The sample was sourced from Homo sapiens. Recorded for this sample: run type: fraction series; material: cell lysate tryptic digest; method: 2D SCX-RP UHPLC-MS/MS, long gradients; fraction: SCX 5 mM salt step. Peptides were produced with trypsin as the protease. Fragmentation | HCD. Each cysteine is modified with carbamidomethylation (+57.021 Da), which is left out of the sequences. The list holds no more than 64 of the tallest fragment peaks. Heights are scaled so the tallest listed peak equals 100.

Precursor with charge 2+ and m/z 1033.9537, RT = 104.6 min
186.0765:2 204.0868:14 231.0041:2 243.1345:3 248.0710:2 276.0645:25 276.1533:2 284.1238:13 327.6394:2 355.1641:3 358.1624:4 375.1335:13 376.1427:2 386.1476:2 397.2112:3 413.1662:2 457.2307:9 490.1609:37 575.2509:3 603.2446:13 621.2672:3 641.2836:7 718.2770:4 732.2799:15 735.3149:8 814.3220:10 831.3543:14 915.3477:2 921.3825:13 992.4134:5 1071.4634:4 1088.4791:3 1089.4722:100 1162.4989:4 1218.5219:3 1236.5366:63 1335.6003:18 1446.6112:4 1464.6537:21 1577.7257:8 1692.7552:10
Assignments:
276.1533 → y2
621.2672 → y5
735.3149 → y6
921.3825 → y8
992.4134 → y9
1089.4722 → y10
1236.5366 → y11
1335.6003 → y12
1464.6537 → y13
1577.7257 → y14
1692.7552 → y15
276.0645 → b2
375.1335 → b3
490.1609 → b4
603.2446 → b5
732.2799 → b6
831.3543 → b7
1446.6112 → b13
718.2770 → y6-17
1071.4634 → y10-18
1218.5219 → y11-18
248.0710 → a2
575.2509 → a5
243.1345 → internal IE
358.1624 → internal DIE
457.2307 → internal VDIE
Possible sequences:
* DCVDIEVFPAGENTEDQ(+0.98)K 0.99
Precursor error: +6.9 ppm | Explained intensity: 85%